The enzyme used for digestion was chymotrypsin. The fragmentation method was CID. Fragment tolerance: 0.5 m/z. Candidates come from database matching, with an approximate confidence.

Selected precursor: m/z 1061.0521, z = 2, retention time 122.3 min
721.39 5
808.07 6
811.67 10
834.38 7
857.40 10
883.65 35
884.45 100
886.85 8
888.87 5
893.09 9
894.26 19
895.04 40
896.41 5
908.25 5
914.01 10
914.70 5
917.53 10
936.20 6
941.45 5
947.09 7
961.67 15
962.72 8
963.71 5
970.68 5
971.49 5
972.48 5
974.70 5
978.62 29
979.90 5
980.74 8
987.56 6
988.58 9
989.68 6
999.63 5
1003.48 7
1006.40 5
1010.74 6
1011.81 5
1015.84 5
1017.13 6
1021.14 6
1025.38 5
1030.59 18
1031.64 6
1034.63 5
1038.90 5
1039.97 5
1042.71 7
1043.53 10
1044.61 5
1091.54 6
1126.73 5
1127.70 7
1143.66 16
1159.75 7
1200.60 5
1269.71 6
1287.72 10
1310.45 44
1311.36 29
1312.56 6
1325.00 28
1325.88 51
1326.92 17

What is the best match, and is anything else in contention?
DIHQRAPVILGSPDDVLEF
Probability correct: 0.99

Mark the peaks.
- b6, 721.39
- y7, 834.38
- b17++, 914.01
- b8, 917.53
- b18++ or y9, 978.62
- b9, 1030.59
- b9 isotope, 1031.64
- y10, 1091.54
- b10-NH3, 1126.73
- b10, 1143.66
- b11, 1200.60
- b12-H2O, 1269.71
- b12, 1287.72